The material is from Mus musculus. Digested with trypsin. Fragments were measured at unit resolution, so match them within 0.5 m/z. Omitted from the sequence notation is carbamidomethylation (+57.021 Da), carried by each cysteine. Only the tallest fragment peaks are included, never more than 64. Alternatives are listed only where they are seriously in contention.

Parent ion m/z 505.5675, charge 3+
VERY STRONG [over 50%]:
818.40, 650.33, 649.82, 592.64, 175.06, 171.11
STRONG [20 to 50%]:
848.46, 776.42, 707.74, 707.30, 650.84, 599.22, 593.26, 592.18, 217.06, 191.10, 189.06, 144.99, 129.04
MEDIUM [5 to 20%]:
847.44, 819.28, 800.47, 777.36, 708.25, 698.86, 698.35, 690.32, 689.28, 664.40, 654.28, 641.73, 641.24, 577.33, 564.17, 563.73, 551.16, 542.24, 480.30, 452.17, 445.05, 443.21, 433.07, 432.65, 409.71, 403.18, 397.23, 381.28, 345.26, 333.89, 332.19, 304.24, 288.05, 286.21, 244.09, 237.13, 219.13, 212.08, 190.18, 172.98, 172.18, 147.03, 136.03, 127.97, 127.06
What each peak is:
- y1, 175.06
- y2, 304.24
- y3, 403.18
- y6²⁺, 397.23
- y7²⁺, 432.65
- y9²⁺, 563.73
- y10²⁺, 592.64
- y11²⁺, 649.82
- y12²⁺, 707.30
- b2, 217.06
- y4-NH3, 542.24
- y5-NH3, 689.28
- a2, 189.06
Peptide matches:
  TDN(deam)GDFASFRVER (95%)
Modified residues: deamidation on N3
Elemental formula: C64H95N19O24
Precursor mass error: +0.6 ppm
Cleavages seen: 9 of 12
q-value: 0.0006
Source protein: Histidine-rich glycoprotein (Hrg, Q9ESB3)
Position in protein: 165-177
Organism: Mus musculus